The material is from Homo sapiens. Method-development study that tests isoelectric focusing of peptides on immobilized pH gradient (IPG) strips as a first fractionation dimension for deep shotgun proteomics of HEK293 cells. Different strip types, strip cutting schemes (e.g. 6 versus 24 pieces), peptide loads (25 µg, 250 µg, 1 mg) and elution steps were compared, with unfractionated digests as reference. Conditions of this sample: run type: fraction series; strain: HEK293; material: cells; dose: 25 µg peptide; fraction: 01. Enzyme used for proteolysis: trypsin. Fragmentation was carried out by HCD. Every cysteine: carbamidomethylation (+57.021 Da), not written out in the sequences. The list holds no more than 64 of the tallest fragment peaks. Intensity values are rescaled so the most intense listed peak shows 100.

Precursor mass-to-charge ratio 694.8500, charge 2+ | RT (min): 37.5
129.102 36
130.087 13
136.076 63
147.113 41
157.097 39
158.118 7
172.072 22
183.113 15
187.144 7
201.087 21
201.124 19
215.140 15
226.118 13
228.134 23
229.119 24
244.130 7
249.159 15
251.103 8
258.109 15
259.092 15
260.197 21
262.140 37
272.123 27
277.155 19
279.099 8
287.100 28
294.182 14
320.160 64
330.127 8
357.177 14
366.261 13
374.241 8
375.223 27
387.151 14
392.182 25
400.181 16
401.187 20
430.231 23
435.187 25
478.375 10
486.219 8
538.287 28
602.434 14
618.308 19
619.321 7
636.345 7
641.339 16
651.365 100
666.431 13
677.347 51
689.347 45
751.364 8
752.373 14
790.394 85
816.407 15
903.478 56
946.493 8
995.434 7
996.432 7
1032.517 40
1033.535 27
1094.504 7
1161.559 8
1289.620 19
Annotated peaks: 147.11 y1 | 260.20 y2 | 375.22 y3 | 618.31 y5 | 689.35 y6 | 790.39 y7 | 903.48 y8 | 1032.52 y9 | 1161.56 y10 | 1289.62 y12 | 157.10 b2 | 228.13 b3 | 357.18 b4 | 486.22 b5 | 130.09 y1-NH3 | 129.10 a2 | 258.11 internal GAE | 330.13 internal AEE | 387.15 internal GAEE
Possible sequences: {"VGAEELTADQN[+0.9840]LK": 0.60, "VGAEELTADQ[+0.9840]NLK": 0.40}
Same sequence; the site is what is uncertain.
From protein: Ribosomal RNA processing protein 1 homolog A (RRP1, P56182)
Organism: Homo sapiens
Neutral mass: 1387.685 Da